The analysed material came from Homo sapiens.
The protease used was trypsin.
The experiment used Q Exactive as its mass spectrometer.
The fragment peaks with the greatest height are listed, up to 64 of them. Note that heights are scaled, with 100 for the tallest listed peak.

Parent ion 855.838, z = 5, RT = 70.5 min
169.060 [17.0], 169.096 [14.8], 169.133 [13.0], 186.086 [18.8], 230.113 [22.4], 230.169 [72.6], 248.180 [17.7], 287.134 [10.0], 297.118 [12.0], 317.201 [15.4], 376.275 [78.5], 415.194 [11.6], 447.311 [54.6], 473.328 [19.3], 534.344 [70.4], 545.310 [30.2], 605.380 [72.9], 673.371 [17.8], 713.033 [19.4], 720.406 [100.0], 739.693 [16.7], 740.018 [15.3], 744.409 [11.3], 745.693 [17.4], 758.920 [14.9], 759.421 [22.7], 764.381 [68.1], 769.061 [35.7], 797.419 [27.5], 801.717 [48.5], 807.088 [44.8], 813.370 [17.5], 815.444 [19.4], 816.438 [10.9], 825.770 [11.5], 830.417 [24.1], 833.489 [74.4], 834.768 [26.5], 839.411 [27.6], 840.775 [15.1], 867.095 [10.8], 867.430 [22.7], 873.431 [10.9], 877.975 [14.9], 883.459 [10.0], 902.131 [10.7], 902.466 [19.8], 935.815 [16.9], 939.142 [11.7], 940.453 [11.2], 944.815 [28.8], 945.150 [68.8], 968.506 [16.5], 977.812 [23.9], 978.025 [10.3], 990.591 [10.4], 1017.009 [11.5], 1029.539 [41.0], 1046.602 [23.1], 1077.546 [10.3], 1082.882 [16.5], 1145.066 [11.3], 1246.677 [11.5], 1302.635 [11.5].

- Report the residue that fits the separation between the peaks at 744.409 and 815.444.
  Difference 71.035, in line with alanine (A) (residue mass 71.037).

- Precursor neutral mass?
  M = (m/z − 1.00728) × 5 = 4274.154 Da.

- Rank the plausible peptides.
  * [TMT6plex]-SLDGAAAVDSADRS[Phospho]PRPTSAPAITQGQVAEGGVLDASAK[TMT6plex]: 0.95

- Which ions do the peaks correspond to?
  376.275 is y1, 447.311 is y2, 534.344 is y3, 605.380 is y4, 720.406 is y5, 833.489 is y6, 1046.602 is y9, 1246.677 is y11, 1082.882 is y30^3+, 317.201 is b1, 545.310 is b3, 673.371 is b5, 744.409 is b6, 815.444 is b7, 1029.539 is b9, 1302.635 is b12, 813.370 is b14^2+, 745.693 is b20^3+, 801.717 is b22^3+, 839.411 is b23^3+, 764.381 is b14-H3PO4^2+, 169.096 is internal AP, 186.086 is internal QG, 230.113 is internal TQ, 287.134 is internal TQG, 415.194 is internal TQGQ, 230.169 is tag ion

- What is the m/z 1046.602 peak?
  mz=1046.602; ion=y9; description=the last 9 residues (GGVLDASAK), charge 1+

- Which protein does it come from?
  Protein 4.1 (EPB41, P11171), residues 542 to 580.

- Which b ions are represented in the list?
  b1, b3, b5, b6, b7, b9, b12, b14, b20, b22 and b23.

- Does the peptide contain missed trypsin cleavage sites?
  1 left uncut: after R13.